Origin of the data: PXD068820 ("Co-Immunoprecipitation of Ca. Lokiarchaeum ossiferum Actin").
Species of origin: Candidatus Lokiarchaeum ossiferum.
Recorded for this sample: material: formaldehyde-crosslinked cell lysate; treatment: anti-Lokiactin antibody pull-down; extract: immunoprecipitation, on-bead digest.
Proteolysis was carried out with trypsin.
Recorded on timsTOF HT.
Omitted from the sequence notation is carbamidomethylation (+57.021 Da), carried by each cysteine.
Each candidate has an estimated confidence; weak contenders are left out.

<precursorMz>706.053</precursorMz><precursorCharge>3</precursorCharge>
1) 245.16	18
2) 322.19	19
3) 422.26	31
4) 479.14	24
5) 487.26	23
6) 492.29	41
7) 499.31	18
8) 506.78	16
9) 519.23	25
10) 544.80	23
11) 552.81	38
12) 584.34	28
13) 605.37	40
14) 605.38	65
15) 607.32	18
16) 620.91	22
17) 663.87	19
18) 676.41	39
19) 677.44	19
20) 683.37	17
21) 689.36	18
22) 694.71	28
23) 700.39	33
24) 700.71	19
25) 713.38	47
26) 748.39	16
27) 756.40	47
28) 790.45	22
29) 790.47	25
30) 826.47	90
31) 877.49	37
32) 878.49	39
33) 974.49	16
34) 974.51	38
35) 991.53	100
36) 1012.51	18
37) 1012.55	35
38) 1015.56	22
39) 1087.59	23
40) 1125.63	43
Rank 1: KLENVEIWLNSNALAVFR, probability 99%
Mods: none; Share of listed intensity explained: 67%; Organism: Candidatus Lokiarchaeum; Measured neutral mass: 2115.137 Da
Explained peaks: {"y2 +FR": 322.19, "y4 +AV": 492.29, "y5 +L": 605.38, "y6 +A": 676.41, "y7 +N": 790.45, "y8 +S": 877.49, "y9 +N": 991.53, "y10 2+ +L": 552.81, "b5": 584.34, "b6 +E": 713.38, "b7 +I": 826.47, "b8 +W": 1012.55, "b8 2+": 506.78, "b9 +L": 1125.63, "b11 2+ +NS": 663.87, "b13 2+ +NA": 756.40, "y9-NH3": 974.51, "y9-H2O 2+": 487.26, "y10-NH3": 1087.59, "precursor-NH3 3+": 700.39, "y8 13C": 878.49}